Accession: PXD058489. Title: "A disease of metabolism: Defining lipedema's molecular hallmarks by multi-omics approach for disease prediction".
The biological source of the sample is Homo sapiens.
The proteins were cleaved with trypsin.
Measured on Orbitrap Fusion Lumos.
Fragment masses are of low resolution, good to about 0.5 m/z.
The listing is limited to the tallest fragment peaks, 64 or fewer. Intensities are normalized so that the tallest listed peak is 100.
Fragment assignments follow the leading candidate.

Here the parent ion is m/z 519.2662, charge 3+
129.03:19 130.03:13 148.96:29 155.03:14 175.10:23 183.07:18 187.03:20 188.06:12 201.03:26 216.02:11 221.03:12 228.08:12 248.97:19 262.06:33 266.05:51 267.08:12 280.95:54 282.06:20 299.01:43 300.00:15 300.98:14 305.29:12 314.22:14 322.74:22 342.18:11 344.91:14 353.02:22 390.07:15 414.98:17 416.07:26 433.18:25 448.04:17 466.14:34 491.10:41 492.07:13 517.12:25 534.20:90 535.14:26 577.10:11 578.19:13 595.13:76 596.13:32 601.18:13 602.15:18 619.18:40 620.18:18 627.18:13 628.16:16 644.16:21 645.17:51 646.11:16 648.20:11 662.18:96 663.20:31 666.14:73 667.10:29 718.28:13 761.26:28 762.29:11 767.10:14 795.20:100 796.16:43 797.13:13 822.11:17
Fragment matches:
- y1, 175.10
- y2, 262.06
- y3, 433.18
- y4, 534.20
- y5, 662.18
- y6, 761.26
- y10++, 602.15
- b2, 266.05
- b3, 353.02
- b4, 466.14
- b5, 595.13
- b6, 666.14
- b7, 795.20
- b5-H2O, 577.10
- b5-NH3, 578.19
- b4-H2O or b8++, 448.04
- b11++ or b6-H2O, 648.20
- y4 M+1, 535.14
- b5 M+1, 596.13
- y5 M+1, 663.20
- b6 M+1, 667.10
- y6 M+1, 762.29
- b7 M+1, 796.16
Leading candidate: HQSLEAEVQTK[Carbamyl]SR (prob. 90%)
Elemental formula: C63H106N22O24; Calculated monoisotopic mass: 1554.7750 Da; Precursor error: +1.1 ppm; Explained intensity: 52%; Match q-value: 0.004; Protein's organism: Homo sapiens; Measured neutral mass: 1554.777 Da; Stretches of unproven order: H1-Q2